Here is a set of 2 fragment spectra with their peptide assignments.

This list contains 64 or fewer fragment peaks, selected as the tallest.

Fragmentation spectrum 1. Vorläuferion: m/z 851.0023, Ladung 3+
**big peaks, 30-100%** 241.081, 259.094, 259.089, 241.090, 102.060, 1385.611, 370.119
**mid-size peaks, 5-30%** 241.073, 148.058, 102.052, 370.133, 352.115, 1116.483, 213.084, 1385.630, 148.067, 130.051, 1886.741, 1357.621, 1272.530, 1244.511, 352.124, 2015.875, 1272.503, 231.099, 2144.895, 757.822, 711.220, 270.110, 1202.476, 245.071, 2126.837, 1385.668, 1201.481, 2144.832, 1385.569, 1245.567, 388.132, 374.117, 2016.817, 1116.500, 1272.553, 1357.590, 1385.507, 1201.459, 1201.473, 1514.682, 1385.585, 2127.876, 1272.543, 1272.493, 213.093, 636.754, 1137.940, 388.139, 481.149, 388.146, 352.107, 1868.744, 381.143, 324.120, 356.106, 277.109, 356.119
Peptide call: GPDEDSSNRENAIEDEEEEEEE - 0.90
Modified residues: none; Elemental formula: C98H147N27O53; Explained intensity: 30%; Order not fixed by the main ion series: G1-D3, E4-N11, D15-E18
Ions assigned: 148.058 = y1 | 277.109 = y2 | 270.110 = b3 | 1201.473 = b11 | 1272.503 = b12 | 636.754 = b12^2+ | 1385.585 = b13 | 1514.682 = b14 | 757.822 = b14^2+ | 2016.817 = b18 | 1137.940 = b20^2+ | 1202.476 = b21^2+ | 130.051 = y1-H2O | 259.094 = y2-H2O | 388.132 = y3-H2O | 381.143 = b4-H2O | 2127.876 = b19-H2O | 1244.511 = a12 | 1357.590 = a13 | 356.106 = internal EDE-H2O | 374.117 = internal EDE | 102.052 = E immonium

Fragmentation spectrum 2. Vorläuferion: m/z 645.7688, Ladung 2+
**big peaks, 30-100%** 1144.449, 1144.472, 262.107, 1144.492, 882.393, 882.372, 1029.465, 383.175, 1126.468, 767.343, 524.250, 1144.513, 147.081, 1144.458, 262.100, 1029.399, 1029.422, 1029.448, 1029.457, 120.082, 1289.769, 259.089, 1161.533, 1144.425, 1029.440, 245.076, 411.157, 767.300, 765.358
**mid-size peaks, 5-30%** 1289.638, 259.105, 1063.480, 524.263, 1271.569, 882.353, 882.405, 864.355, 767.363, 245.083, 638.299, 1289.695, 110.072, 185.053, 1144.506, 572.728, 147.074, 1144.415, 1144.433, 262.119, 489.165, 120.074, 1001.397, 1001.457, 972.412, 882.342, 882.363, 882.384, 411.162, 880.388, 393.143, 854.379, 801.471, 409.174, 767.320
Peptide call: GDTHLGGEDFDQ - 0.95
Modified residues: none; Elemental formula: C53H75N15O23; Explained intensity: 30%; Order not fixed by the main ion series: G1-H4
Ions assigned: 147.074 = y1 | 262.100 = y2 | 409.174 = y3 | 767.300 = y7 | 880.388 = y8 | 411.162 = b4 | 524.250 = b5 | 638.299 = b7 | 767.343 = b8 | 882.363 = b9 | 1029.422 = b10 | 1144.458 = b11 | 572.728 = b11^2+ | 245.076 = y2-NH3 | 393.143 = b4-H2O | 864.355 = b9-H2O | 1126.468 = b11-H2O | 383.175 = a4 | 854.379 = a9 | 110.072 = H immonium | 120.082 = F immonium

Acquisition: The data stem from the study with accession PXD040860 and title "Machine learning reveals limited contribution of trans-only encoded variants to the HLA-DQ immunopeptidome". The sample is from Homo sapiens. Was there a digestion step? No, the peptides were measured without protease treatment. Which instrument? TripleTOF 5600.